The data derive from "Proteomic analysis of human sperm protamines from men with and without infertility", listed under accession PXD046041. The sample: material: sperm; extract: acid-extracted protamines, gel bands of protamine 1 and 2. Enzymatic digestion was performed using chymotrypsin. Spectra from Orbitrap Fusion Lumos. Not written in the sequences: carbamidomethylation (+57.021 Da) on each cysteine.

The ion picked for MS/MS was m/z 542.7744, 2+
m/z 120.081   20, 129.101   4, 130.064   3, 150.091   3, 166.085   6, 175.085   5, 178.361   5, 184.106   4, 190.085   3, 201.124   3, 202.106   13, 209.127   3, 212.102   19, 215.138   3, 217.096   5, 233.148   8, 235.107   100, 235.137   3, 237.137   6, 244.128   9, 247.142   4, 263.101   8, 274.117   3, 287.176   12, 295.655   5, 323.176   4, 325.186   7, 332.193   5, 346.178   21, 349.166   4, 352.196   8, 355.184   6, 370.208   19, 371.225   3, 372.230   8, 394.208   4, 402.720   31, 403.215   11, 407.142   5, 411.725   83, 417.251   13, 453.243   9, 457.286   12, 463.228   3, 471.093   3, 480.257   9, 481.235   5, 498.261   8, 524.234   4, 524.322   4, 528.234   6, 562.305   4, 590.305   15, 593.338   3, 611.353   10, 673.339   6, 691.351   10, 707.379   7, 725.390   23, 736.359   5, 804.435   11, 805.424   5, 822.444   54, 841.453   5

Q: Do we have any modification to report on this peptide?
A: No, none.

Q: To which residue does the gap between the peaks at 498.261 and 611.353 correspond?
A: The gap amounts to 113.092; the matching residue is leucine or isoleucine (L/I) at residue mass 113.084.

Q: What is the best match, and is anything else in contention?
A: {"DFPNIQHTL": "99%"}

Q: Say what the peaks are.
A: a2+ = 235.11, y7++ = 411.73, y7+ = 822.44, y7-H2O++ = 402.72, y6+ = 725.39, Imm-F = 120.08, internal PN = 212.10, y3+ = 370.21, internal PNIQH = 590.31, y7-NH3++ = 403.22, y7-H2O+ = 804.44, y5+ = 611.35, internal PNIQHT = 691.35, y4-H2O+ = 480.26, internal PNIQ = 453.24, y3-H2O+ = 352.20, b2+ = 263.10, y2+ = 233.15, y4+ = 498.26, y6-H2O+ = 707.38, internal PNI = 325.19, y4-NH3+ = 481.24, y7-NH3+ = 805.42, internal PN-CO = 184.11, y2-H2O+ = 215.14, y5-H2O+ = 593.34

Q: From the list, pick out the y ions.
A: y2, y3, y4, y5, y6 and y7.

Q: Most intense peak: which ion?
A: The peak at m/z 235.107 is assigned to a2+, which represents the first 2 residues (DF), charge 1+, minus CO.

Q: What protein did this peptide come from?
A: Piercer of microtubule wall 2 protein (PIERCE2, H3BRN8), residues 113 to 121.